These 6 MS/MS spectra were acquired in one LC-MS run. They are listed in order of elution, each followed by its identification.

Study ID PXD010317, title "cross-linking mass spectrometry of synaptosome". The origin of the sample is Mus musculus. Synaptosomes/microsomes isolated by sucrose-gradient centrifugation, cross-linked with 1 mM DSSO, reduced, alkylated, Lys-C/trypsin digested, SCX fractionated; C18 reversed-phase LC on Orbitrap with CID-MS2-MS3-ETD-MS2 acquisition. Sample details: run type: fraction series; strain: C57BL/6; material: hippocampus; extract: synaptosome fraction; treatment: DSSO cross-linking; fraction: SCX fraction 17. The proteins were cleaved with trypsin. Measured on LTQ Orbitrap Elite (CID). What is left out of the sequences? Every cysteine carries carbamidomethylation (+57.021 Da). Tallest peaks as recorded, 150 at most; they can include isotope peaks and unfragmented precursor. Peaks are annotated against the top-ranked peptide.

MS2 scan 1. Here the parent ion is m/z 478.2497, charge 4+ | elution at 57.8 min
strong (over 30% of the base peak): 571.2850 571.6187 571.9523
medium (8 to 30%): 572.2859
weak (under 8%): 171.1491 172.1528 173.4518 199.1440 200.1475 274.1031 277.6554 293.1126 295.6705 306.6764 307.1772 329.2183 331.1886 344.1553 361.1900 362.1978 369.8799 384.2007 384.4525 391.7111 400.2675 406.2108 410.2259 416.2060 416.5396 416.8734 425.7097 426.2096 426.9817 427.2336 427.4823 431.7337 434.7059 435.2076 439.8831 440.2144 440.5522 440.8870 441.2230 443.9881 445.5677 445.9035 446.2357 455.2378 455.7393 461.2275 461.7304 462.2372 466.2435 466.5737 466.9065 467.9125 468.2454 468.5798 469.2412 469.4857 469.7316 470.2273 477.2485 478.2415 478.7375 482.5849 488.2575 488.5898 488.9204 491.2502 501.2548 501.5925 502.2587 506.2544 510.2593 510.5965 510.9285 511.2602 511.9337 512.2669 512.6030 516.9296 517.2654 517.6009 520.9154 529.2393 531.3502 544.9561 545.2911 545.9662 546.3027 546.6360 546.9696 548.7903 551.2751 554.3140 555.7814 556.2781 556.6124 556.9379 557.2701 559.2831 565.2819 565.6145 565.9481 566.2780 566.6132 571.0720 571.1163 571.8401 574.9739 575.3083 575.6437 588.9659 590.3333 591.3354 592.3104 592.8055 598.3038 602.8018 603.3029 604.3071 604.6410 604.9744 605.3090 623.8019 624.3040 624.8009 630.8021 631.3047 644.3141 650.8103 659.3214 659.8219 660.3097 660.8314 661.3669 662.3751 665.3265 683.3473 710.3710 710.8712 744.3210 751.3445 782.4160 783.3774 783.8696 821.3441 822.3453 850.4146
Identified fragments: y5 2+ at 277.6554; y6 +E at 683.3473; y7 +V at 782.4160; y7 2+ at 391.7111; y11 2+ at 548.7903; y12 2+ +S at 592.3104; y14 2+ +VH at 710.3710; y15 3+ +E at 516.9296; y16 3+ +Y at 571.2850; y17 3+ +V at 604.3071; b2 +VV at 199.1440; b4 +YE at 491.2502; b11-H2O 2+ at 555.7814; a2 at 171.1491; int. YE at 293.1126; int. YEVH at 529.2393; a2 M+1 at 172.1528; b2 M+1 at 200.1475; y15 3+ M+1 at 517.2654; y15 3+ M+2 at 517.6009; b11-H2O 2+ M+1 at 556.2781; y16 3+ M+1 at 571.6187; y16 3+ M+2 at 571.9523; y16 3+ M+3 at 572.2859; y17 3+ M+1 at 604.6410; y17 3+ M+2 at 604.9744; y17 3+ M+3 at 605.3090; y14 2+ M+1 at 710.8712
Candidate sequences:
#1 VVYEVHSGGTVVENGVHK | 0.90

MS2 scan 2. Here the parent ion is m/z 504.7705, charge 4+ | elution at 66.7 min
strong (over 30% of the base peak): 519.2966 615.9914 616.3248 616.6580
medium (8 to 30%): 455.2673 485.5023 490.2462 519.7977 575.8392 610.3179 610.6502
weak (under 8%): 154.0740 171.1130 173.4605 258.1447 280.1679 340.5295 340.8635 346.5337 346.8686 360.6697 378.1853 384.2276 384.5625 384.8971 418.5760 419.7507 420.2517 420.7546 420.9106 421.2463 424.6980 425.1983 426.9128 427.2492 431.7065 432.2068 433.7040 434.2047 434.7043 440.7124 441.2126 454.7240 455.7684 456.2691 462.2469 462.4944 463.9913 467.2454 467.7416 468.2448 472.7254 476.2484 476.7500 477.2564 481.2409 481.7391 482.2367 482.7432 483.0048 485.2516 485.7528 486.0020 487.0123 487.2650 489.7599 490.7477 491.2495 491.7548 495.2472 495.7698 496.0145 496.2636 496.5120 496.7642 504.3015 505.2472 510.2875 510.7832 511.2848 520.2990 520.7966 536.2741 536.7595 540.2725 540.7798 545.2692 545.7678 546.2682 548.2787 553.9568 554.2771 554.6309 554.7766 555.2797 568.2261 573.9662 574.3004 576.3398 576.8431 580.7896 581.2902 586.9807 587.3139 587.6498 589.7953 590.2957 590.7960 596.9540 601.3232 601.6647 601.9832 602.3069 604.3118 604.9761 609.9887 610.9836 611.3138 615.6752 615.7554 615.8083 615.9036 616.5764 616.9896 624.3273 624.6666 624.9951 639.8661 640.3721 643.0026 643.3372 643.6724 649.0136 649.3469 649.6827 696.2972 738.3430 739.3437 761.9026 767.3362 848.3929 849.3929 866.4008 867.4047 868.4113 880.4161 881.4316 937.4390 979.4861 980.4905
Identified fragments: y7 2+ at 419.7507; y7 3+ at 280.1679; y8 2+ +A at 455.2673; y9 2+ +Q at 519.2966; y9 3+ at 346.5337; y10 2+ +L at 575.8392; y10 3+ at 384.2276; y11 2+ +Q at 639.8661; y11 3+ at 426.9128; y13 2+ +ED at 761.9026; y14 3+ +H at 553.9568; y15 3+ +V at 586.9807; y16 3+ +S at 615.9914; y16 4+ at 462.2469; y17 3+ +V at 649.0136; y17 4+ at 487.0123; b2 +AV at 171.1130; b3 +S at 258.1447; b7 at 738.3430; b8 +Q at 866.4008; b8 2+ at 433.7040; b9 +L at 979.4861; b9 2+ at 490.2462; b10 2+ +Q at 554.2771; b11 2+ +A at 589.7953; y9-H2O 2+ at 510.2875; y9-NH3 2+ at 510.7832; b7-H2O 2+ at 360.6697; b8-H2O at 848.3929; b8-H2O 2+ at 424.6980; b9-H2O 2+ at 481.2409; b10-H2O 2+ at 545.2692; b11-H2O 2+ at 580.7896; y9 3+ M+1 at 346.8686; y10 3+ M+1 at 384.5625; y10 3+ M+2 at 384.8971; y7 2+ M+1 at 420.2517; y7 2+ M+2 at 420.7546; b8-H2O 2+ M+1 at 425.1983; y11 3+ M+1 at 427.2492; b8 2+ M+1 at 434.2047; b8 2+ M+2 at 434.7043; y8 2+ M+1 at 455.7684; y8 2+ M+2 at 456.2691; y16 4+ M+1 at 462.4944; b9-H2O 2+ M+1 at 481.7391; b9-H2O 2+ M+2 at 482.2367; b9-H2O 2+ M+3 at 482.7432; y17 4+ M+1 at 487.2650; b9 2+ M+1 at 490.7477; b9 2+ M+2 at 491.2495; b9 2+ M+3 at 491.7548; y9-NH3 2+ M+1 at 511.2848; y9 2+ M+1 at 519.7977; y9 2+ M+2 at 520.2990; y9 2+ M+3 at 520.7966; b10-H2O 2+ M+1 at 545.7678; b10-H2O 2+ M+2 at 546.2682; b10 2+ M+1 at 554.7766; b10 2+ M+2 at 555.2797; y10 2+ M+1 at 576.3398; y10 2+ M+2 at 576.8431; b11-H2O 2+ M+1 at 581.2902; y15 3+ M+1 at 587.3139; y15 3+ M+2 at 587.6498; b11 2+ M+1 at 590.2957; b11 2+ M+2 at 590.7960; y16 3+ M+1 at 616.3248; y16 3+ M+2 at 616.6580; y16 3+ M+3 at 616.9896; y11 2+ M+1 at 640.3721; y17 3+ M+1 at 649.3469; y17 3+ M+2 at 649.6827; b7 M+1 at 739.3437; b8-H2O M+1 at 849.3929; b8 M+1 at 867.4047; b8 M+2 at 868.4113; b9 M+1 at 980.4905
Candidate sequences:
#1 AVSVHEDQLQAPAERPLR | 0.90

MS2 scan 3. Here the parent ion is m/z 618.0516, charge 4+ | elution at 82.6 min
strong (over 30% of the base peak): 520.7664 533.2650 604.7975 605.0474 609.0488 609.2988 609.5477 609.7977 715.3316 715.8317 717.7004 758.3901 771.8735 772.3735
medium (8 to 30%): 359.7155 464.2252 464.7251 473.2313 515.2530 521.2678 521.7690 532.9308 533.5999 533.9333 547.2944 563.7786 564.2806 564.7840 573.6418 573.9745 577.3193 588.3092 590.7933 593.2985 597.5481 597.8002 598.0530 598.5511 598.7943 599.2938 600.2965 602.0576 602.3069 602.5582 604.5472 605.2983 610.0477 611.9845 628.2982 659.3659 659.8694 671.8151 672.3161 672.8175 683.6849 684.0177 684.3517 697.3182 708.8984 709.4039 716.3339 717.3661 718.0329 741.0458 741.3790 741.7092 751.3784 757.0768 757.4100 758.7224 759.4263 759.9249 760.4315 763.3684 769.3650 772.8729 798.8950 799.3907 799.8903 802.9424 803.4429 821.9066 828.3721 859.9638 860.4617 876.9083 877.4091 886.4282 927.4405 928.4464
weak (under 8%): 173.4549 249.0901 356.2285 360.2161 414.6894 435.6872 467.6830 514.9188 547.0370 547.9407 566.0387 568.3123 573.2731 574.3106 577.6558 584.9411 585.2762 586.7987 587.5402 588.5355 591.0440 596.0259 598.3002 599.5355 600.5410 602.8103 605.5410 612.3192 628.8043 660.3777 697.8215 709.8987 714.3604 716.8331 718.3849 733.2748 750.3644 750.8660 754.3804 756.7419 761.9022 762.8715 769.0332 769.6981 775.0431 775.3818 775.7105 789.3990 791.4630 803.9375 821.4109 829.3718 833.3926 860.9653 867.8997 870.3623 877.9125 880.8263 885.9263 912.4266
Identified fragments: y10 2+ at 563.7786; y11 2+ +E at 628.2982; y12 2+ +S at 671.8151; y13 2+ +S at 715.3316; y14 2+ +L at 771.8735; y14 3+ at 514.9188; y15 2+ +V at 821.4109; y15 3+ at 547.9407; y16 2+ +E at 885.9263; b4 at 473.2313; b7 +PEE at 828.3721; b7 2+ at 414.6894; b8 +V at 927.4405; b8 2+ at 464.2252; b9 2+ +L at 520.7664; b10 2+ +S at 564.2806; b12 2+ +SE at 672.3161; y14-H2O 2+ at 762.8715; y14-NH3 2+ at 763.3684; b11-H2O 2+ at 598.7943; b8 2+ M+1 at 464.7251; y14 3+ M+1 at 515.2530; b9 2+ M+1 at 521.2678; b9 2+ M+2 at 521.7690; b10 2+ M+1 at 564.7840; b11-H2O 2+ M+1 at 599.2938; y11 2+ M+1 at 628.8043; b12 2+ M+1 at 672.8175; y13 2+ M+1 at 715.8317; y13 2+ M+2 at 716.3339; y13 2+ M+3 at 716.8331; y14 2+ M+1 at 772.3735; y14 2+ M+2 at 772.8729; y15 2+ M+1 at 821.9066; b7 M+1 at 829.3718; y16 2+ M+1 at 886.4282; b8 M+1 at 928.4464
Candidate sequences:
#1 KSEQPEEVLSSEEETAGVEHVR | 0.90

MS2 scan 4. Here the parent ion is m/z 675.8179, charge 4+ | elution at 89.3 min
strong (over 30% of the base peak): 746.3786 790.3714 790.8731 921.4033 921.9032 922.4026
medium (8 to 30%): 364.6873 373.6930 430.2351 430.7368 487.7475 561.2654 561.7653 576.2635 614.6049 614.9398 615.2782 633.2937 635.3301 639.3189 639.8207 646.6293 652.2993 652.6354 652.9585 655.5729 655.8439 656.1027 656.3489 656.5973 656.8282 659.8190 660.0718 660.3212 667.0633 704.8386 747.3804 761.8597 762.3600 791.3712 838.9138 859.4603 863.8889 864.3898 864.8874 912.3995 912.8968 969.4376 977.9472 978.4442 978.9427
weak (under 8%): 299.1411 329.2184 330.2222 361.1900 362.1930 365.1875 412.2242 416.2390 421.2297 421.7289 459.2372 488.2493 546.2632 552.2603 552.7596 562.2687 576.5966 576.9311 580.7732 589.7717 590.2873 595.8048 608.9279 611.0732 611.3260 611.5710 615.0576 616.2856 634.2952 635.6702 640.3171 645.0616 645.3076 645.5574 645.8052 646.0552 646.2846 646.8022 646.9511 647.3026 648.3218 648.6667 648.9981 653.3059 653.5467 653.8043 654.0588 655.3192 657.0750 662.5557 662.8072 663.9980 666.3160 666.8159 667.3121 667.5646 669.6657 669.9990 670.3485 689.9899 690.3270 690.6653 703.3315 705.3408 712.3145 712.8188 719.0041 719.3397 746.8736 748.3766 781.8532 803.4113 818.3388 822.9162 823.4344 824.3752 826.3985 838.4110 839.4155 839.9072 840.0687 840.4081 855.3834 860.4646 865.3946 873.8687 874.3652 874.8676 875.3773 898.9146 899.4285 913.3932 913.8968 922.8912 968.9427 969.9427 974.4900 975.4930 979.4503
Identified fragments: y11 2+ at 595.8048; y12 2+ +S at 639.3189; y13 2+ +M at 704.8386; y14 2+ +N at 761.8597; y15 2+ +G at 790.3714; y16 2+ +M[Oxidation] at 863.8889; y16 3+ at 576.2635; y17 2+ +D at 921.4033; y17 3+ at 614.6049; y18 2+ +L at 977.9472; y18 3+ at 652.2993; y19 3+ +L at 689.9899; y20 3+ +S at 719.0041; b5 at 546.2632; b6 +S at 633.2937; b7 +L at 746.3786; b7 2+ at 373.6930; b8 +L at 859.4603; b8 2+ at 430.2351; b9 +D at 974.4900; b9 2+ at 487.7475; b10 2+ +M[Oxidation] at 561.2654; b11 2+ +G at 589.7717; b12 2+ +N at 646.8022; b13 2+ +M at 712.3145; y15-NH3 2+ at 781.8532; y16-NH3 2+ at 855.3834; y17-H2O 2+ at 912.3995; y17-NH3 2+ at 912.8968; y18-H2O 2+ at 968.9427; b7-H2O 2+ at 364.6873; b8-H2O 2+ at 421.2297; b10-H2O 2+ at 552.2603; b11-H2O 2+ at 580.7732; parent-CH4SO 4+ at 659.8190; b7-H2O 2+ M+1 at 365.1875; b8-H2O 2+ M+1 at 421.7289; b8 2+ M+1 at 430.7368; b9 2+ M+1 at 488.2493; b10-H2O 2+ M+1 at 552.7596; b10 2+ M+1 at 561.7653; b10 2+ M+2 at 562.2687; y16 3+ M+1 at 576.5966; y16 3+ M+2 at 576.9311; y17 3+ M+1 at 614.9398; y17 3+ M+2 at 615.2782; b6 M+1 at 634.2952; y12 2+ M+1 at 639.8207; y12 2+ M+2 at 640.3171; b12 2+ M+1 at 647.3026; y18 3+ M+1 at 652.6354; parent-CH4SO 4+ M+1 at 660.0718; parent-CH4SO 4+ M+2 at 660.3212; y19 3+ M+1 at 690.3270; y19 3+ M+2 at 690.6653; y13 2+ M+1 at 705.3408; b13 2+ M+1 at 712.8188; y20 3+ M+1 at 719.3397; b7 M+1 at 747.3804; y14 2+ M+1 at 762.3600; y15 2+ M+1 at 790.8731; y15 2+ M+2 at 791.3712; b8 M+1 at 860.4646; y16 2+ M+1 at 864.3898; y16 2+ M+2 at 864.8874; y16 2+ M+3 at 865.3946; y17-NH3 2+ M+1 at 913.3932; y17-NH3 2+ M+2 at 913.8968; y17 2+ M+1 at 921.9032; y17 2+ M+2 at 922.4026; y18-H2O 2+ M+1 at 969.4376; y18-H2O 2+ M+2 at 969.9427; b9 M+1 at 975.4930; y18 2+ M+1 at 978.4442; y18 2+ M+2 at 978.9427; y18 2+ M+3 at 979.4503
Candidate sequences:
#1 RSQSSSLLDM[Oxidation]GNMSASDLDVADRTK | 0.90

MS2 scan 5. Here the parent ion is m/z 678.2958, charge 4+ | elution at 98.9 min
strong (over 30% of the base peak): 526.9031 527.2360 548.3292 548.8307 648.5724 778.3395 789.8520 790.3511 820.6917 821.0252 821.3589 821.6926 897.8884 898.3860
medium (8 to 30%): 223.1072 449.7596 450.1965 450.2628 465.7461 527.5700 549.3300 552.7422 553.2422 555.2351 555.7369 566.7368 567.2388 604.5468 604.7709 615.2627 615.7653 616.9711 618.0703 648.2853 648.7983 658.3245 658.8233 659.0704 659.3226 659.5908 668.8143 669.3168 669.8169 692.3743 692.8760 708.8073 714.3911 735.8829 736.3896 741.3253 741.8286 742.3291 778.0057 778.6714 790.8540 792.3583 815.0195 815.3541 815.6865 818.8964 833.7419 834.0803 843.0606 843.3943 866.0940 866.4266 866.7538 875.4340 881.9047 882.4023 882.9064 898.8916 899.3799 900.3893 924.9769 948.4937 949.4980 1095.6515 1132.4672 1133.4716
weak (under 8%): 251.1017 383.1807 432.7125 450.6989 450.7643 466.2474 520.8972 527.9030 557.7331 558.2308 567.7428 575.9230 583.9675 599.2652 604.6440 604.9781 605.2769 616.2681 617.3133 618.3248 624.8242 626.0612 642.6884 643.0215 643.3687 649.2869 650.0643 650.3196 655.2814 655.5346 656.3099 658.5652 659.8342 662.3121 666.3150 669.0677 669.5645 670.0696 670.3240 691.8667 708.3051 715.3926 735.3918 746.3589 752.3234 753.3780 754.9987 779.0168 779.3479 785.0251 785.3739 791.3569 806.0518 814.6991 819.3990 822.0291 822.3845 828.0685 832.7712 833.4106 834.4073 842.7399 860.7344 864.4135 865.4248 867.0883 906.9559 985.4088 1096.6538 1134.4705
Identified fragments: y10 2+ at 555.2351; y11 2+ +V at 604.7709; y12 2+ +S at 648.2853; y13 2+ +W at 741.3253; y14 2+ +P at 789.8520; y14 3+ at 526.9031; y15 3+ +F at 575.9230; y21 3+ at 778.0057; y22 3+ +Q at 820.6917; b2 +SY at 251.1017; b4 +QA at 450.1965; b9 at 985.4088; b10 +F at 1132.4672; b10 2+ at 566.7368; b11 2+ +P at 615.2627; b12 2+ +W at 708.3051; b10-H2O 2+ at 557.7331; b14-H2O 2+ at 792.3583; a2 at 223.1072; y14 3+ M+1 at 527.2360; y14 3+ M+2 at 527.5700; y14 3+ M+3 at 527.9030; y10 2+ M+1 at 555.7369; b10-H2O 2+ M+1 at 558.2308; b10 2+ M+1 at 567.2388; b10 2+ M+2 at 567.7428; y11 2+ M+1 at 605.2769; b11 2+ M+1 at 615.7653; b11 2+ M+2 at 616.2681; y13 2+ M+1 at 741.8286; y13 2+ M+2 at 742.3291; y21 3+ M+1 at 778.3395; y21 3+ M+2 at 778.6714; y14 2+ M+1 at 790.3511; y14 2+ M+2 at 790.8540; y14 2+ M+3 at 791.3569; y22 3+ M+1 at 821.0252; y22 3+ M+2 at 821.3589; y22 3+ M+3 at 821.6926; b10 M+1 at 1133.4716; b10 M+2 at 1134.4705
Candidate sequences:
#1 SYQAEHGPDFPWSVGEDM[Oxidation]SADGRR | 0.90

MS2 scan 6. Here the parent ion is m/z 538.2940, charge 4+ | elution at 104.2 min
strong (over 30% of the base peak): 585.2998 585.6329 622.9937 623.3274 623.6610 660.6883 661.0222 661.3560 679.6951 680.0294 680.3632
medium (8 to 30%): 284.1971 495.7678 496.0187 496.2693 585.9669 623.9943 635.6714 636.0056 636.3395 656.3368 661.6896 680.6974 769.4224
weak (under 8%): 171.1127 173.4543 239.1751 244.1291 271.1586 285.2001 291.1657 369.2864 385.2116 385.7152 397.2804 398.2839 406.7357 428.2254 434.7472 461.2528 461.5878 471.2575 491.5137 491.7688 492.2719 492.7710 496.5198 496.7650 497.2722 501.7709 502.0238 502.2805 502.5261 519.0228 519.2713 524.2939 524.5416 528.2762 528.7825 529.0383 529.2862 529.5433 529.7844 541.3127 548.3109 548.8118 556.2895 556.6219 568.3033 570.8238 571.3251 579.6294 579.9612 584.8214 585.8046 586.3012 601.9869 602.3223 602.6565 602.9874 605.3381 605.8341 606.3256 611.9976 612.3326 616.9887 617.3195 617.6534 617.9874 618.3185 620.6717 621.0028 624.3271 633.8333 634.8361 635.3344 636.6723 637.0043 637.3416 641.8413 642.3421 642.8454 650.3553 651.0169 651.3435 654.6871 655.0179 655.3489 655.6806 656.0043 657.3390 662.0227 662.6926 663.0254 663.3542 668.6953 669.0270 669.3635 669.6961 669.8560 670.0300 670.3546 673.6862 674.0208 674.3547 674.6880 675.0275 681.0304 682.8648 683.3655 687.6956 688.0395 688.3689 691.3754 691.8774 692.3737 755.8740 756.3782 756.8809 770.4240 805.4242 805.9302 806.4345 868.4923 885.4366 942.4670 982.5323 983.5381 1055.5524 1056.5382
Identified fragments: y3 +SGK at 291.1657; y4 +H at 428.2254; y5 +L at 541.3127; y5 2+ at 271.1586; y6 +D at 656.3368; y7 +L at 769.4224; y7 2+ at 385.2116; y8 +V at 868.4923; y8 2+ at 434.7472; y9 +N at 982.5323; y9 2+ at 491.7688; y10 2+ +I at 548.3109; y11 2+ +N at 605.3381; y12 2+ +E at 669.8560; y14 2+ +GD at 755.8740; y15 3+ +R at 556.2895; y16 3+ +S at 585.2998; y17 3+ +I at 622.9937; y18 3+ +I at 660.6883; y18 4+ at 495.7678; y19 3+ +G at 679.6951; b2 +LG at 171.1127; b3 +I at 284.1971; b4 +I at 397.2804; b8 2+ at 406.7357; b9 2+ +E at 471.2575; b10 +N at 1055.5524; b10 2+ at 528.2762; b11 2+ +I at 584.8214; b12 2+ +N at 641.8413; b13 2+ +V at 691.3754; b15 2+ +LD at 805.4242; b17 3+ +LH at 620.6717; b19 3+ +SG at 668.6953; b10-H2O 2+ at 519.2713; b13-NH3 2+ at 682.8648; a4 at 369.2864; b3 M+1 at 285.2001; y7 2+ M+1 at 385.7152; b4 M+1 at 398.2839; y9 2+ M+1 at 492.2719; y9 2+ M+2 at 492.7710; y18 4+ M+1 at 496.0187; y18 4+ M+2 at 496.2693; y18 4+ M+3 at 496.5198; y10 2+ M+1 at 548.8118; y15 3+ M+1 at 556.6219; y16 3+ M+1 at 585.6329; y16 3+ M+2 at 585.9669; y16 3+ M+3 at 586.3012; y11 2+ M+1 at 605.8341; b17 3+ M+1 at 621.0028; y17 3+ M+1 at 623.3274; y17 3+ M+2 at 623.6610; y17 3+ M+3 at 623.9943; b12 2+ M+1 at 642.3421; b12 2+ M+2 at 642.8454; y6 M+1 at 657.3390; y18 3+ M+1 at 661.0222; y18 3+ M+2 at 661.3560; y18 3+ M+3 at 661.6896; b19 3+ M+1 at 669.0270; b19 3+ M+2 at 669.3635; b19 3+ M+3 at 669.6961; y12 2+ M+1 at 670.3546; y19 3+ M+1 at 680.0294; y19 3+ M+2 at 680.3632; y19 3+ M+3 at 680.6974; b13-NH3 2+ M+1 at 683.3655; b13 2+ M+1 at 691.8774; b13 2+ M+2 at 692.3737; y14 2+ M+1 at 756.3782; y14 2+ M+2 at 756.8809; y7 M+1 at 770.4240; b15 2+ M+1 at 805.9302; b15 2+ M+2 at 806.4345; y9 M+1 at 983.5381
Candidate sequences:
#1 LGIISRGDENINVLDLHSGK | 0.99